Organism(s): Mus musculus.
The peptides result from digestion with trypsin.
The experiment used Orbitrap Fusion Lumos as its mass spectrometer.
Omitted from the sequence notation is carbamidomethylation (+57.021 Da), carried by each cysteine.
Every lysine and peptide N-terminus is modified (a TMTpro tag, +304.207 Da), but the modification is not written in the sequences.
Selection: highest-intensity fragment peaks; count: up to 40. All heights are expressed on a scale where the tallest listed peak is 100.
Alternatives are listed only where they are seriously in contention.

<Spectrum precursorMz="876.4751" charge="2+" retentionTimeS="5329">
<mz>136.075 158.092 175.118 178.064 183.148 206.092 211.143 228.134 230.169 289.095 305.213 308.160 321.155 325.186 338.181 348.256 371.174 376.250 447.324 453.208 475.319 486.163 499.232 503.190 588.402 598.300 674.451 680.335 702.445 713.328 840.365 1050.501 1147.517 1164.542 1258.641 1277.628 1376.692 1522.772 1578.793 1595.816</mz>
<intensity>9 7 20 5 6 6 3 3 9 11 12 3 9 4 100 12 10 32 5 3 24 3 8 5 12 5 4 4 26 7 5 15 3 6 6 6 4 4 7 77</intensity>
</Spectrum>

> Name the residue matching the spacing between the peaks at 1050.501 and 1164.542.
Spacing 114.041 -> asparagine (N), residue mass 114.043.

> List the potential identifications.
AVLNPLCQVDYR
Confidence: 0.99

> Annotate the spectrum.
136.075 Y immonium, 158.092 y1-NH3, 175.118 y1, 183.148 int. PL-CO, 211.143 int. PL, 228.134 int. LN, 289.095 int. CQ, 305.213 tag ion, 321.155 y2-NH3, 325.186 int. LNP, 338.181 y2, 348.256 a1, 371.174 int. PLC, 376.250 b1, 447.324 a2, 453.208 y3, 475.319 b2, 499.232 int. PLCQ, 503.190 int. CQVD, 588.402 b3, 598.300 int. PLCQV, 674.451 a4, 680.335 y5, 702.445 b4, 713.328 int. PLCQVD, 840.365 y6, 1050.501 y8, 1147.517 y9-NH3, 1164.542 y9, 1277.628 y10, 1376.692 y11

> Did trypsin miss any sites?
Missed sites: 0.